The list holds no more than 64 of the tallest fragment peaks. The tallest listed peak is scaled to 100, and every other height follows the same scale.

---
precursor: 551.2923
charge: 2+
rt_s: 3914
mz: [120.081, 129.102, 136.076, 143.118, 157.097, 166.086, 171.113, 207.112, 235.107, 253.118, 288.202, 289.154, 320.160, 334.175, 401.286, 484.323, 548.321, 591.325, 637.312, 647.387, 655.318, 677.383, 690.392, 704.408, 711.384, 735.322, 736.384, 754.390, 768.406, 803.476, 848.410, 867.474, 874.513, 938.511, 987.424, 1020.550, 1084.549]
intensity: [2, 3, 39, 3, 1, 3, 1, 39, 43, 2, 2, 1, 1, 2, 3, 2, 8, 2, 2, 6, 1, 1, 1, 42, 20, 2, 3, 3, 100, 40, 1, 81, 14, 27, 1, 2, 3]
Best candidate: YAVGYM[Oxidation]LRL - firm
Formula: C51H80N12O13S
Monoisotopic mass: 1100.5689 Da
Precursor mass error: +1.1 ppm
Intensity explained: 94%
Bond coverage: 7 of 8
Measured neutral mass: 1100.570 Da
Ions assigned: {"129.102": "internal VG-CO", "136.076": "immonium Y", "143.118": "internal AV-CO", "157.097": "internal VG", "171.113": "internal AV", "207.112": "a2", "235.107": "b2", "288.202": "y2", "320.160": "internal VGY", "334.175": "b3", "401.286": "y3", "484.323": "y4-CH4SO", "548.321": "y4", "647.387": "y5-CH4SO", "704.408": "y6-CH4SO", "711.384": "y5", "768.406": "y6", "803.476": "y7-CH4SO", "867.474": "y7", "874.513": "y8-CH4SO", "938.511": "y8"}

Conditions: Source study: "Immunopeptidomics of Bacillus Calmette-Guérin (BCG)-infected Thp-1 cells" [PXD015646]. Protease treatment was omitted before the peptides were measured. Spectra were acquired on Orbitrap Fusion Lumos.